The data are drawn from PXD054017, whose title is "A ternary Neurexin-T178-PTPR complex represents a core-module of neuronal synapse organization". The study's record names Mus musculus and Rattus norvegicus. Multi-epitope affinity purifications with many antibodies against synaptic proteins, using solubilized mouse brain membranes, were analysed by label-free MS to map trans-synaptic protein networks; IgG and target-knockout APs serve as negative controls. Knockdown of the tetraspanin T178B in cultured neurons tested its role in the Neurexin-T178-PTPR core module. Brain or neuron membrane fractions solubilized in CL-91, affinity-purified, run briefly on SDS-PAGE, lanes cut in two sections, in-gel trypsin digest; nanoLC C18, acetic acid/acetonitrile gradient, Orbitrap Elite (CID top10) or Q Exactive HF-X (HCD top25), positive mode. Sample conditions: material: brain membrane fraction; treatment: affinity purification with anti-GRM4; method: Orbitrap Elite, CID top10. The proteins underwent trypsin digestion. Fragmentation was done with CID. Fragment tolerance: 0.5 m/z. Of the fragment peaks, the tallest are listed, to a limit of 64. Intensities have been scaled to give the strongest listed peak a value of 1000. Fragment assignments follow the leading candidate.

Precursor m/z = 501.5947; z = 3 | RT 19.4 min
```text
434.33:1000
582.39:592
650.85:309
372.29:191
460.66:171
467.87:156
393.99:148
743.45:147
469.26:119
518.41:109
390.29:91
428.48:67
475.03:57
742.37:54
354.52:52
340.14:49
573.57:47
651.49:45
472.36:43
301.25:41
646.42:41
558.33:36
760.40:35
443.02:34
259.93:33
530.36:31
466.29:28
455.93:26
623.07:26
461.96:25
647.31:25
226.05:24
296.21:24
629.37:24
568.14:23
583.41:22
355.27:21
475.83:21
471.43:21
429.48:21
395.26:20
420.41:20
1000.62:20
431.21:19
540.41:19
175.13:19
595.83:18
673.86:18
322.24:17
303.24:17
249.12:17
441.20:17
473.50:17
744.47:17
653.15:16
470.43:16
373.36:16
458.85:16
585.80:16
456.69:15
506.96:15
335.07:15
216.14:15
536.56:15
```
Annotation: 390.29 = y3 | 518.41 = y4 | 646.42 = y5 | 743.45 = y6 | 472.36 = y8^2 | 1000.62 = y9 | 582.39 = y10^2 | 650.85 = y11^2 | 434.33 = y11^3 | 467.87 = y12^3 | 340.14 = b3 | 760.40 = b7 | 742.37 = b7-H2O | 744.47 = y6 isotope
Leading candidate: TTHYGSLPQKSQR
Chance of being right: 0.99
Other contenders: nothing close
PTMs: none
Formula: C64H103N21O21
Monoisotopic mass: 1501.7637 Da
Precursor mass error: -1.0 ppm
Backbone bonds with an ion: 9 of 12
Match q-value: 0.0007
Organism: Rattus norvegicus
Order taken from the database: S6-L7, S11-R13